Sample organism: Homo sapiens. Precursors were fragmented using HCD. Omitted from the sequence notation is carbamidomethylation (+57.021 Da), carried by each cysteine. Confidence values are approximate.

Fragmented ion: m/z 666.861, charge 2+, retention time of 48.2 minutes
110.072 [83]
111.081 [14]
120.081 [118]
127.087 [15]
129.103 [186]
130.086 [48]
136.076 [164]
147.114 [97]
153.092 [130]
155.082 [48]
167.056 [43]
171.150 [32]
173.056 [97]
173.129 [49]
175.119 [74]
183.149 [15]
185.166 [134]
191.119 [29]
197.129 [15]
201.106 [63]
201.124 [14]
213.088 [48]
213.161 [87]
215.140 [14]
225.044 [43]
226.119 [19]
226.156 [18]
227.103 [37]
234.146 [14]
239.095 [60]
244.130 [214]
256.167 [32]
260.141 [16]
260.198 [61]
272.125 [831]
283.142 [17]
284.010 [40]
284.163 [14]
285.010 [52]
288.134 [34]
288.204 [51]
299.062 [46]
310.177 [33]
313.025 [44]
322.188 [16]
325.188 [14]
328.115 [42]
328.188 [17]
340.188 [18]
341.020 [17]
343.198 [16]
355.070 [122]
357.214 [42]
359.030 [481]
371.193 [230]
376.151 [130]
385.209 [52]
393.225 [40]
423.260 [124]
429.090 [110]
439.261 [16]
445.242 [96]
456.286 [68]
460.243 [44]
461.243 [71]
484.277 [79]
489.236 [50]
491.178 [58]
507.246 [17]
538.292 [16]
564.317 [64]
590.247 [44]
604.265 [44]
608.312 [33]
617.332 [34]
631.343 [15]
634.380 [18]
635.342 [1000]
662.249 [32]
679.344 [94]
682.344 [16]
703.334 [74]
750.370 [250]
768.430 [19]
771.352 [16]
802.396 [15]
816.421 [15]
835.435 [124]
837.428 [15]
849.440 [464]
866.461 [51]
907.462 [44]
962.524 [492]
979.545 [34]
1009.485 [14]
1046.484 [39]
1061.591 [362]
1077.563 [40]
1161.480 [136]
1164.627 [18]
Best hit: DGVVLVDPDYLK
Match confidence: 99%
Also possible: none
Modified residues: none
Calculated monoisotopic mass: 1331.6973 Da
Share of listed intensity explained: 61%
Bond coverage: 10 of 11
Measured neutral mass: 1331.707 Da
Residues whose order the peaks leave open: D1-G2
Ion assignments: 129.10: y1-H2O, 130.09: y1-NH3, 136.08: imm. Y, 147.11: y1, 173.06: b2, 185.17: internal VL-CO, 213.09: internal DP, 213.16: internal VL, 244.13: a3, 256.17: internal GVV, 260.20: y2, 272.13: b3, 328.12: internal DPD, 328.19: internal LVD, 343.20: a4, 371.19: b4, 376.15: internal PDY, 423.26: y3, 456.29: a5, 484.28: b5, 489.24: internal PDYL, 491.18: internal DPDY, 538.29: y4, 617.33: y5-H2O, 635.34: y5, 750.37: y6, 849.44: y7, 962.52: y8, 1061.59: y9